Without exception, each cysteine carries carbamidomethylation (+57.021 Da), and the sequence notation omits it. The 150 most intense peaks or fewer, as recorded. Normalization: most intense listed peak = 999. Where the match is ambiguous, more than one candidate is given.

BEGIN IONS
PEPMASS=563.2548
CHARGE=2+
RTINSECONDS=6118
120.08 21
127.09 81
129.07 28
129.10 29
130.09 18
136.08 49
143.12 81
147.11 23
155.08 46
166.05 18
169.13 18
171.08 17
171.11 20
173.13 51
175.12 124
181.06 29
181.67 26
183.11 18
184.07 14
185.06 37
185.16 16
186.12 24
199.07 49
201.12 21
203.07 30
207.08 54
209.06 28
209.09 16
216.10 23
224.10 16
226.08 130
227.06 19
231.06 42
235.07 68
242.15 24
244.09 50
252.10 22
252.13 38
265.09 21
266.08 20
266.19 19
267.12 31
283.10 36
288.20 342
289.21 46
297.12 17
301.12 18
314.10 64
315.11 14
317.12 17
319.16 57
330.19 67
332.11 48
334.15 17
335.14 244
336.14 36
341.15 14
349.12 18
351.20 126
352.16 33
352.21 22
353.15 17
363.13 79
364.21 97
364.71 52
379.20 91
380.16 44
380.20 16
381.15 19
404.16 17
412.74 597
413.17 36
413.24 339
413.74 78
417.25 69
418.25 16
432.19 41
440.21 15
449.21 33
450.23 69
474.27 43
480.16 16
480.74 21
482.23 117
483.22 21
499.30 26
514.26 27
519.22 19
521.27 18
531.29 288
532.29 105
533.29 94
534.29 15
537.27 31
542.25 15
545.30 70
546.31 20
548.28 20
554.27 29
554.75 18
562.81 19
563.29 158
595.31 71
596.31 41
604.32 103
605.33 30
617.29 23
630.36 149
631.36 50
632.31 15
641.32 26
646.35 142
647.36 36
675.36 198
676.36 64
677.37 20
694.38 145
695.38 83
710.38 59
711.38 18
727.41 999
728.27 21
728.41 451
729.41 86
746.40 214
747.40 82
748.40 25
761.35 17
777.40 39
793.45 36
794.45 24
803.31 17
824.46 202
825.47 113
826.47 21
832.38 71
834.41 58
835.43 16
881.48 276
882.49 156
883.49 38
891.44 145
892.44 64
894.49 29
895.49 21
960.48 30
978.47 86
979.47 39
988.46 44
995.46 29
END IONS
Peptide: M(+15.99)SGGMTAADLR, 99%
Mods: oxidation on M1; Elemental formula: C43H76N14O17S2; Matched intensity: 14%; Backbone bonds with an ion: 9 of 10; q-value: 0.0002; Protein: Alanine--tRNA ligase (alaS, P9WFW7); Location: 799-809; Taxon: Mycobacterium tuberculosis; Measured neutral mass: 1124.495 Da; Order not shown by the fragments: A8-D9
What each peak is: 288.20 [y2]; 891.44 [y9]; 646.35 [y6]; 175.12 [y1]; 978.47 [y10]; 545.30 [y5]; 235.07 [b2]; 892.44 [y9 M+1]; 834.41 [y8]; 207.08 [a2]; 289.21 [y2 M+1]; 474.27 [y4]; 979.47 [y10 M+1]; 777.40 [y7]; 647.36 [y6 M+1]; 349.12 [b4]; 554.75 [precursor-NH3++]; 171.08 [b2-CH4SO]; 480.16 [b5]
Probable co-eluting peptide: ENGPPVNELR (2+, m/z 562.79): 244.09 [b2]; 301.12 [b3]; 417.25 [y3]; 531.29 [y4]; 630.36 [y5]; 727.41 [y6]; 824.46 [y7]; 881.48 [y8]

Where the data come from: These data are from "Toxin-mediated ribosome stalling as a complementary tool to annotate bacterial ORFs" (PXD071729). Origin (species): Mycobacterium tuberculosis H37Rv. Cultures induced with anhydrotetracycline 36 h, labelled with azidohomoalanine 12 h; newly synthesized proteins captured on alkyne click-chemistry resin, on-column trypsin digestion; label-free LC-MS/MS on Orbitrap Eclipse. Proteins were cut into peptides with trypsin. Analysis was carried out on Orbitrap Eclipse.